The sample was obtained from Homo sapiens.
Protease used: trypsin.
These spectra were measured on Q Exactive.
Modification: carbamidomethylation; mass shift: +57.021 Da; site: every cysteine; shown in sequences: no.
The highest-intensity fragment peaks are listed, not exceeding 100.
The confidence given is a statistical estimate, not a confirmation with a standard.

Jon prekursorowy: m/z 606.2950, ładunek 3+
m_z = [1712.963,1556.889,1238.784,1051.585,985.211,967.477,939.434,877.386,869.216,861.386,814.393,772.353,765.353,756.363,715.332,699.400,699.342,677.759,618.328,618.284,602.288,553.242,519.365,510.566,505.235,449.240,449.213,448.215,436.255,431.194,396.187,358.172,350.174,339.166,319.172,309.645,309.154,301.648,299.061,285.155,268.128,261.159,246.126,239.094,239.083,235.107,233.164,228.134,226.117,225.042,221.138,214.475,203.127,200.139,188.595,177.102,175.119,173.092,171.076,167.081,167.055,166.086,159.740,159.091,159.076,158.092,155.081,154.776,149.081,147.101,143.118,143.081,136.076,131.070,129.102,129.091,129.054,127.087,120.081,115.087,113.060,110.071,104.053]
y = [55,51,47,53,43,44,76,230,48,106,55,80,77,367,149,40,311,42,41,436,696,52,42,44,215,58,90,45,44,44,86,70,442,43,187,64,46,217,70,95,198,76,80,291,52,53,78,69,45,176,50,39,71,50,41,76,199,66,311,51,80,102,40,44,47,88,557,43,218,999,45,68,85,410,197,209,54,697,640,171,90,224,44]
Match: GPP(+15.99)GPMGPP(+15.99)GLAGPPGESGR
How sure: low
Could also be: GP(+15.99)PGPMGPP(+15.99)GLAGPPGESGR (very low)
Positional isomers that this scan does not fully resolve.
Peak labels (top candidate): 104.053 -> immonium M, 127.087 -> a2, 155.081 -> b2, 158.092 -> y1-NH3, 175.119 -> y1, 226.117 -> int AGP, 268.128 -> b3, 301.648 -> y6^2, 309.154 -> int GPPG, 319.172 -> y3, 350.174 -> y7^2, 448.215 -> y4, 505.235 -> y5, 553.242 -> b6, 602.288 -> y6, 699.342 -> y7, 756.363 -> y8, 877.386 -> b10